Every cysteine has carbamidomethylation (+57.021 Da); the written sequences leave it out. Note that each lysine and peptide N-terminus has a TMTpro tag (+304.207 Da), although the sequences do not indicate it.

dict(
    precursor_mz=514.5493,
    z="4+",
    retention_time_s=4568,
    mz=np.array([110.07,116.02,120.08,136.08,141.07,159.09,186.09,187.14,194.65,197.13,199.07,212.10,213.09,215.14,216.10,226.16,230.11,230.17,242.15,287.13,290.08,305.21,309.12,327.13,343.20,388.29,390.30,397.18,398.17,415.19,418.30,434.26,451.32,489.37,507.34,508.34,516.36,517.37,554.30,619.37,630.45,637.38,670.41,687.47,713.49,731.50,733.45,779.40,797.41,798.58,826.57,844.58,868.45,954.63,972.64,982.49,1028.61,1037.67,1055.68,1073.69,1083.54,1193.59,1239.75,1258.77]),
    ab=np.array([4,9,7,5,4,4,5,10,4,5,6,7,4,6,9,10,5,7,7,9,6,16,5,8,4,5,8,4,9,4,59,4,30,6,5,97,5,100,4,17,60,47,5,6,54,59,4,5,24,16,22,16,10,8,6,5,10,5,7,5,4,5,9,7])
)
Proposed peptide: LVLTLQTNACEGK [confident, 99%]
Modified residues: only the fixed ones
Molecular formula: C77[13C]14H157N19[15N]4O27S
Calculated mass: 2054.1691 Da
Precursor mass error: -0.5 ppm
Matched intensity: 83%
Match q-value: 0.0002
Protein's organism: Rattus norvegicus
Precursor neutral mass: 2054.168 Da
Order taken from the database: none
Fragment matches:
186.09 → internal-NA
187.14 → internal-LT-28
197.13 → internal-LT-18
212.10 → internal-QT-18
215.14 → internal-LT
216.10 → internal-TN
226.16 → y(1)(2+)
230.11 → internal-QT
242.15 → internal-LQ
287.13 → internal-TNA
290.08 → internal-CE
305.21 → tag ion
343.20 → internal-TLQ
390.30 → a(1)
415.19 → internal-QTNA
418.30 → b(1)
451.32 → y(1)
489.37 → a(2)
508.34 → y(2)
517.37 → b(2)
619.37 → y(3)-18
630.45 → b(3)
637.38 → y(3)
713.49 → b(4)-18
731.50 → b(4)
779.40 → y(4)-18
797.41 → y(4)
826.57 → b(5)-18
844.58 → b(5)
868.45 → y(5)
954.63 → b(6)-18
972.64 → b(6)
982.49 → y(6)
1055.68 → b(7)-18
1073.69 → b(7)
1083.54 → y(7)
1193.59 → y(8)-18
1258.77 → b(9)

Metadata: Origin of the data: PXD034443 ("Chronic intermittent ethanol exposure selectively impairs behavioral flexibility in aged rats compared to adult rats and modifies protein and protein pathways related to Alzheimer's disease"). The sample was obtained from Rattus norvegicus. Recorded for this sample: material: hippocampus; time: young adult (8 weeks old at start); tmt mix: ethanol gavage and water gavage rats; fraction: 16. The protease used was trypsin. Spectrometer: Q Exactive HF.